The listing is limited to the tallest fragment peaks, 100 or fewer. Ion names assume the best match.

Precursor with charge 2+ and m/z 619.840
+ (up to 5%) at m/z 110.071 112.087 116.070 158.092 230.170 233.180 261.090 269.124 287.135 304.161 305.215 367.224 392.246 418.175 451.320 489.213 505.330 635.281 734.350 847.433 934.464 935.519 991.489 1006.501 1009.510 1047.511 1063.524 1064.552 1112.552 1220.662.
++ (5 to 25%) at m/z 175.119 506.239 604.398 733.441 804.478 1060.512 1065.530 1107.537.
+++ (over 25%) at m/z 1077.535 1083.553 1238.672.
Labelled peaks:
  1238.672 precursor
  175.119 y1
  506.239 y4
  804.478 b5
  733.441 b4
  604.398 b3
  505.330 b2
  392.246 b1
  935.519 b6
  1064.552 b7
  734.350 y6
  847.433 y7
  287.135 y2-NH3
  418.175 y3-NH3
  158.092 y1-NH3
  635.281 y5
  112.087 immonium R-NH3
  305.215 tag ion
  304.161 y2
  489.213 y4-NH3
Proposed peptide: (tmtpro)-SIVEAMER
Confidence: confident
Could also be: nothing close
Monoisotopic mass: 1237.6661 Da
Cleavages seen: 7 of 7
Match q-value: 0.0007
Precursor neutral mass: 1237.665 Da
Order not shown by the fragments: none

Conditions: In terms of species, the sample is from Rattus norvegicus. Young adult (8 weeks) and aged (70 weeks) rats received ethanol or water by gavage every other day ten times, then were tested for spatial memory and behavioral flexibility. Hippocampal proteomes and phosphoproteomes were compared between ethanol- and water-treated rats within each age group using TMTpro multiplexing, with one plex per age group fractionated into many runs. Recorded for this sample: material: hippocampus; time: young adult (8 weeks old at start); tmt mix: ethanol gavage and water gavage rats; fraction: 20. For digestion, trypsin was used. What were the spectra measured on? Q Exactive HF.